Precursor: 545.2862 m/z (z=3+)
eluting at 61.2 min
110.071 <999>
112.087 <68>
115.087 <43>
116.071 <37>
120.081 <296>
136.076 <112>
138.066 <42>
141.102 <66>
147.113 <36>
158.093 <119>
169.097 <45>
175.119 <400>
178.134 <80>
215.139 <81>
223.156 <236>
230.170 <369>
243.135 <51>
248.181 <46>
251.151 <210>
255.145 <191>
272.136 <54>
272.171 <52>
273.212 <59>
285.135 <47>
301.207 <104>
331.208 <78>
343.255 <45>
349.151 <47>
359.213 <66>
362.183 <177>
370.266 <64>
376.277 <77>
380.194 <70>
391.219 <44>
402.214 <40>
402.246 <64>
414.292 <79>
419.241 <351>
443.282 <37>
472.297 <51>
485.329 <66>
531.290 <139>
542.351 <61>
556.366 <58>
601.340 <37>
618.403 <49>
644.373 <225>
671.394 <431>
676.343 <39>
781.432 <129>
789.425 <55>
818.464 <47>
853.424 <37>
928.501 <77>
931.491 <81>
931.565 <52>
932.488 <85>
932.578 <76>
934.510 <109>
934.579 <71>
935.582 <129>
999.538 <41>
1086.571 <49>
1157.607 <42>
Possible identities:
1. HLEPASAFHLELNR: secure
Modified residues: none
Chemical formula: C73H112N22O21
Share of listed intensity explained: 51%
Observed mass: 1632.837 Da
Order taken from the database: H1-L2, L12-N13
Marked peaks:
ion	m/z
immonium H	110.071
immonium R-NH3	112.087
immonium F	120.081
internal PA-CO	141.102
y1-NH3	158.093
internal PA	169.097
y1	175.119
internal LE-CO	215.139
a2	223.156
internal LE	243.135
b2	251.151
y2-NH3	272.136
internal FH	285.135
b3-H2O	362.183
b3	380.194
y6++	391.219
y3	402.246
y4	531.290
y5	644.373
y6	781.432
b8	853.424
y7	928.501
y8	999.538
y9	1086.571
y10	1157.607

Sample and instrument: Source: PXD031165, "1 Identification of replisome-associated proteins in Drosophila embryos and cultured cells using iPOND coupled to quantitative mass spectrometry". The sample was sourced from Drosophila melanogaster. Recorded for this sample: extract: iPOND streptavidin pull-down of EdU-labelled nascent chromatin; multiplexed conditions: EdU pulse and thymidine chase replicates. Proteolysis was carried out with trypsin. Fragmentation was carried out by HCD.